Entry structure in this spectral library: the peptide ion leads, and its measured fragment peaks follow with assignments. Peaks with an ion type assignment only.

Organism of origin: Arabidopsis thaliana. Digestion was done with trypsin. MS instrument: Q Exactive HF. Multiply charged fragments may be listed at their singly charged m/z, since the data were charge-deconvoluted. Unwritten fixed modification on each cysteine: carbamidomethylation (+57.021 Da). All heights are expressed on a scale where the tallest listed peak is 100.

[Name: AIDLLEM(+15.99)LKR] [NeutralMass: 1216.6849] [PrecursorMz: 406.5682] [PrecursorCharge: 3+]
   Peak m/z  Height (%)  annotation
-----------------------------------
     86.097         100    imm. L/I
    157.134          86          a2
    175.119          16          y1
    185.128          19          b2
    201.123          46 ID-CO internal
    215.139           5 LE-CO internal
    229.118          28 ID internal
    243.134           4 LE internal
    300.154           5          b3
    342.205           5 IDL internal
    346.692           5        y5²⁺
    416.300           4          y3
    499.336           6    y4-CH4SO
    563.333           9          y4
    628.377          16    y5-CH4SO
    692.376          24          y5
    741.462          20    y6-CH4SO
    805.460          51          y6
    854.547           5    y7-CH4SO
    918.543          18          y7
    969.572          31    y8-CH4SO
   1033.572          53          y8
ID confidence: 99%

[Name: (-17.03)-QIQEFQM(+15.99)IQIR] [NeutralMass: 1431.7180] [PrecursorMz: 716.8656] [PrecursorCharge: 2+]
   Peak m/z  Height (%)  annotation
-----------------------------------
    101.071          27      imm. Q
    120.081          15      imm. F
    175.119          43          y1
    197.128          29          a2
    225.123          22          b2
    240.098           6 QE-H2O internal
    242.150          10 IQ internal
    258.108          59 QE internal
    276.134           7 FQ internal
    288.203          34          y2
    325.187           9          a3
    353.182         100          b3
    387.163           5 QEF-H2O internal
    405.176           7 QEF internal
    416.261          61          y3
    482.225          59          b4
    529.346          36          y4
    612.383          18    y5-CH4SO
    629.293          12          b5
    676.381          47          y5
    740.442          39    y6-CH4SO
    787.413           9      y6-NH3
    804.440          65          y6
    887.514          36    y7-CH4SO
    904.385          16          b7
    951.508          59          y7
   1016.551          24    y8-CH4SO
   1080.549          33          y8
   1190.597          24      y9-H2O
ID confidence: 99%

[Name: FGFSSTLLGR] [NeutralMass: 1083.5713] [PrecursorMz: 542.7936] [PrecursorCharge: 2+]
   Peak m/z  Height (%)  annotation
-----------------------------------
     86.097          18    imm. L/I
    120.081         100      imm. F
    175.119           7          y1
    177.102          11          a2
    205.097          20          b2
    207.113           5 FS-CO internal
    232.140           7          y2
    235.107           6 FS internal
    271.176           2    y5-H2O²⁺
    292.130           3 GFS internal
    314.692           1    y6-H2O²⁺
    345.225           6          y3
    352.165           5          b3
    421.186           2      b4-H2O
    439.198           2          b4
    458.307           7          y4
    533.789           2 precursor-H2O²⁺
    559.356          11          y5
    646.389          25          y6
    715.409           2      y7-H2O
    733.420          45          y7
    880.489          13          y8
    937.511          24          y9
ID confidence: 99%

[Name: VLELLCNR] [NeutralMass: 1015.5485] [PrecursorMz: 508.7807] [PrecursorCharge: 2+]
   Peak m/z  Height (%)  annotation
-----------------------------------
     72.081          39      imm. V
     84.045           5  imm. E-H2O
     86.097         100    imm. L/I
     87.056           7      imm. N
    102.055           5      imm. E
    175.120          14          y1
    185.165          82          a2
    213.160          49          b2
    215.139          10 LE-CO internal
    243.134          11 LE internal
    289.162           5          y2
    342.202          13          b3
    449.192          20          y3
    562.276          29          y4
    675.360          38          y5
    786.394           4      y6-H2O
    804.403          77          y6
    917.485          12          y7
ID confidence: 99%